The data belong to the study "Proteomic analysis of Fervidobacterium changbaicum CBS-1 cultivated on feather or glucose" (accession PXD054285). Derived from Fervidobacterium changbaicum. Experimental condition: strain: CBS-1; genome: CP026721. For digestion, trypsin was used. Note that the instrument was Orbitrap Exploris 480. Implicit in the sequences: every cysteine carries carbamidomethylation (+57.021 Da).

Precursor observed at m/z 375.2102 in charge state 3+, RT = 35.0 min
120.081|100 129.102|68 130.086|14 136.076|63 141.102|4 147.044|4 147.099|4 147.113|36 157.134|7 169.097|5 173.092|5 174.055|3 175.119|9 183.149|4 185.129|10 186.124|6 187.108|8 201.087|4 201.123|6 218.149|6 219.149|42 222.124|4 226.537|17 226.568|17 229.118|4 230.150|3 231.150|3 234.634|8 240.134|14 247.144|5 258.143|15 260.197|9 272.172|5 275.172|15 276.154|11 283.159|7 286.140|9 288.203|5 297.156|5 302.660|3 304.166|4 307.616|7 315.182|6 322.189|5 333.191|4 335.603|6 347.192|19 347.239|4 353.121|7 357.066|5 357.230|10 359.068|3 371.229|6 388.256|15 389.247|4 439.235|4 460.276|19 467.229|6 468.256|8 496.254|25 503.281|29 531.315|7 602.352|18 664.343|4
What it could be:
1) GKFYPALAEK 99%
Mods: none
Molecular formula: C54H82N12O14
Error: +1.3 ppm
Share of listed intensity explained: 56%
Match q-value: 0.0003
Source protein: Peptide ABC transporter substrate-binding protein (CBS1_06675, A0ABX5QSF3)
Protein positions: 77-86
Observed mass: 1122.609 Da
Specificity: one end was not made by the enzyme
Explained peaks:
imm(F) 120.081
y1-H2O 129.102
y1-NH3 130.086
imm(Y) 136.076
y1 147.113
internal-AL-CO 157.134
b2-NH3 169.097
internal-AE-CO 173.092
internal-AL 185.129
b2 186.124
internal-AE 201.087
y2-H2O 258.143
y2 276.154
b5++ 297.156
b3-H2O 315.182
b3 333.191
y3 347.192
internal-KFY 439.235
y4 460.276
a4 468.256
b4 496.254
y5 531.315
b6 664.343